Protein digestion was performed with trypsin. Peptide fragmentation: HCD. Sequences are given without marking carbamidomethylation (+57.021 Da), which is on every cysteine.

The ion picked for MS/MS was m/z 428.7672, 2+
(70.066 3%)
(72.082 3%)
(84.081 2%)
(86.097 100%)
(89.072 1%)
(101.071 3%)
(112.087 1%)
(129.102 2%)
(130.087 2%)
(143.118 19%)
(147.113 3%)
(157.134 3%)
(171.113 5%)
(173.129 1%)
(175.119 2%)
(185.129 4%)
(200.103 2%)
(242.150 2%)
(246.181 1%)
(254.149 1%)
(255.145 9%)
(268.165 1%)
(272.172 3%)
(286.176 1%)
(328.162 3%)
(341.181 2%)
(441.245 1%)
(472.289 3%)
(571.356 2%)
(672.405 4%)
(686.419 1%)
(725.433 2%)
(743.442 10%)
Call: GLAQQLVK, 75% / LGAQQLVK, 15%
The order of two neighbouring residues is in doubt.
Matched peaks, assuming the first: 147.113 (y1 +K), 246.181 (y2 +V), 686.419 (y6), 171.113 (b2 +GL), 242.150 (b3 +A), 129.102 (y1-H2O), 130.087 (y1-NH3), 143.118 (a2), 157.134 (int LA-CO), 185.129 (int LA), 200.103 (int AQ), 328.162 (int AQQ), 441.245 (int LAQQ), 72.082 (imm. V), 84.081 (imm. K-NH3), 86.097 (imm. L/I), 101.071 (imm. Q)